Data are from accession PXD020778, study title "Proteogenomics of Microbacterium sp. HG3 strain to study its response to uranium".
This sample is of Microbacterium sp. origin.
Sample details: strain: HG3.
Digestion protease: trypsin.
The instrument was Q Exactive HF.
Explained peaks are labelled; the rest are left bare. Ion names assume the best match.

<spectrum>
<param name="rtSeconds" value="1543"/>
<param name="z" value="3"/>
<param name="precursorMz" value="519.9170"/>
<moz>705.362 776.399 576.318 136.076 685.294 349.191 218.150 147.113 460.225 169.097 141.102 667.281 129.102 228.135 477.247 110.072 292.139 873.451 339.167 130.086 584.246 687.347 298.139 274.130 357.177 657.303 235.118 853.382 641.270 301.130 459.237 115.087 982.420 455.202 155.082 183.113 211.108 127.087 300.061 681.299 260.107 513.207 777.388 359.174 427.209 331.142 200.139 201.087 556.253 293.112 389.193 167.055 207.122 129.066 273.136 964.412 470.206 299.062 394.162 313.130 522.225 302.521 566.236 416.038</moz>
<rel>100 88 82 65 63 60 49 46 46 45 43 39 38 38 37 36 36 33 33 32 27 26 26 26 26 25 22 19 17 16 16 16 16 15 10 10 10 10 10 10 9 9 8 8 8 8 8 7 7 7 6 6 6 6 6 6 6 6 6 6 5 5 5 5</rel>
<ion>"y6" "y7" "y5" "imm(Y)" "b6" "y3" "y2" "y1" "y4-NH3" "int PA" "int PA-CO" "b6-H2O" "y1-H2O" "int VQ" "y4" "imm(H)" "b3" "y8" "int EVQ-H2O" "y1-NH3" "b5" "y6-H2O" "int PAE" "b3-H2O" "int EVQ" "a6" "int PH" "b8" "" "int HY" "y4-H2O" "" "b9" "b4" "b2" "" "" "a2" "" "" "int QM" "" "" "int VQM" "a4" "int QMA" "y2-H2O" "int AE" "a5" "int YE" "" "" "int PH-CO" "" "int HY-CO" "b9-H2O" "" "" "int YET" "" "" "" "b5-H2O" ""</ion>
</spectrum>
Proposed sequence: GPHYETPAEVQMAK [0.99]
Modified residues: none | Chemical formula: C68H104N18O22S | Precursor mass error: -0.1 ppm | Bonds covered: 12 of 13 | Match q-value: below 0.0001